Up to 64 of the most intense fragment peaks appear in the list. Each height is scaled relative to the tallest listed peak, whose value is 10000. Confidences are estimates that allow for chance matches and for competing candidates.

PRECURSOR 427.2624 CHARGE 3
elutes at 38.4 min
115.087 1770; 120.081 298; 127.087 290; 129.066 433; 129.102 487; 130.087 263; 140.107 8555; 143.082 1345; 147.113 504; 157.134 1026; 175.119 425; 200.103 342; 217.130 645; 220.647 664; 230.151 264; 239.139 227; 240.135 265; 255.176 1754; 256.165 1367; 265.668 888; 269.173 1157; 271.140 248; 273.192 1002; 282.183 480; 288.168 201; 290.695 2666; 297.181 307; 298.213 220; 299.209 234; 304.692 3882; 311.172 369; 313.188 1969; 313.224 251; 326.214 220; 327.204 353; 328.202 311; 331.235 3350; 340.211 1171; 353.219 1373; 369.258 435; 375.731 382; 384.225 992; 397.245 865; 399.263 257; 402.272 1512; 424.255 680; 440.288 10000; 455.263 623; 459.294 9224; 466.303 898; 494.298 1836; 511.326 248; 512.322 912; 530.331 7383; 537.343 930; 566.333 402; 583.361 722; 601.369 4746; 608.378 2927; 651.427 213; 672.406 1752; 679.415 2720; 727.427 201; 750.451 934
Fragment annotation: 175.119 (y(1) +R); 601.369 (y(4) +IK[+56.0262]E); 672.406 (y(5) +A); 440.288 (b(4)); 511.326 (b(5) +A); 608.378 (b(6) +P); 679.415 (b(7) +A); 583.361 (y(4)-H2O); 494.298 (b(5)-NH3); 313.224 (a(3)); 240.135 (internal APA); 282.183 (internal PAI); 327.204 (internal NLV); 353.219 (internal APAI); 466.303 (internal PAIK[+56.0262])
Likeliest peptide: LNLVAPAIK[+56.0262]ER [low]
Measured neutral mass: 1278.765 Da

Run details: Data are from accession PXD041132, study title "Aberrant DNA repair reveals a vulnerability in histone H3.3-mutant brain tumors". The sample originates from Homo sapiens. Recorded for this sample: strain: U2OS; material: cells (histone gel bands from total extract). The digestion used trypsin. These are HCD spectra acquired on Q Exactive HF.